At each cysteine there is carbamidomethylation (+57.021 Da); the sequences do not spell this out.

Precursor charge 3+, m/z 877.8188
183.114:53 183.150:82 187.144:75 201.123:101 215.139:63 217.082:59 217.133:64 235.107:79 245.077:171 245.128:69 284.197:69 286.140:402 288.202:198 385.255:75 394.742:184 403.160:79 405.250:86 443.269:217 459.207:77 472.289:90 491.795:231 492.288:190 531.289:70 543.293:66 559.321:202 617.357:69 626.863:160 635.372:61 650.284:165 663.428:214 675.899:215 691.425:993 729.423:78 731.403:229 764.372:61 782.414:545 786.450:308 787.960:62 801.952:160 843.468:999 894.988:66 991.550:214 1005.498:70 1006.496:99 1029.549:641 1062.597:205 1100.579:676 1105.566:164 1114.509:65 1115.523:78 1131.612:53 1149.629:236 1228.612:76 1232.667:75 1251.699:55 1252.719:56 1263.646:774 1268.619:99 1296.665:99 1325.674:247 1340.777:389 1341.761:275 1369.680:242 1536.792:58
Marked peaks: 288.202 -> y2 +LR; 385.255 -> y3 +P; 472.289 -> y4 +S; 559.321 -> y5 +S; 729.423 -> y7 +GL; 786.450 -> y8 +G; 843.468 -> y9 +G; 1029.549 -> y10 +W; 1100.579 -> y11 +A; 1263.646 -> y12 +Y; 1536.792 -> y15 +SSV; 691.425 -> b7; 394.742 -> b8^2 +P; 443.269 -> b9^2 +P; 491.795 -> b10^2 +P; 635.372 -> b13^2 +LSS; 801.952 -> b16^2 +VYA; 894.988 -> b17^2 +W; 1252.719 -> b13-17; 626.863 -> b13-17^2; 675.899 -> b14-18^2; 663.428 -> a7; 183.114 -> internal-LS-18; 201.123 -> internal-LS; 235.107 -> internal-YA; 405.250 -> internal-IPPP
Peptide: GPVRPAIPPPLSSVYAWGGGLSSPLR
Chance of being right: 99%
Molecular formula: C122H191N33O32
Calculated mass: 2630.4333 Da
Mass error: +0.5 ppm
Matched intensity: 56%
Protein match: Serine/threonine-protein kinase Nek8 (Nek8, Q91ZR4)
Species: Mus musculus
Precursor neutral mass: 2630.435 Da
Residues the ladder does not order: G1-I7, G20-L21, L25-R26

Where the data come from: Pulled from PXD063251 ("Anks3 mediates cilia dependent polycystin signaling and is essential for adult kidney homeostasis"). Sample: Mus musculus. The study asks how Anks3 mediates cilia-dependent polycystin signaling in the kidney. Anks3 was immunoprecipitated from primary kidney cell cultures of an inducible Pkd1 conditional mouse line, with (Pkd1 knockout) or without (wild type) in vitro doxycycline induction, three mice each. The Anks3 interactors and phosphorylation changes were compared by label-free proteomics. Recorded for this sample: strain: Pkd1 flox/flox; Pax8rtTA; TetOCre; material: primary kidney cell culture; extract: anti-Anks3 immunoprecipitate, 75 kDa gel band. The protein sample was treated with trypsin for digestion. Data acquired on Q Exactive Plus.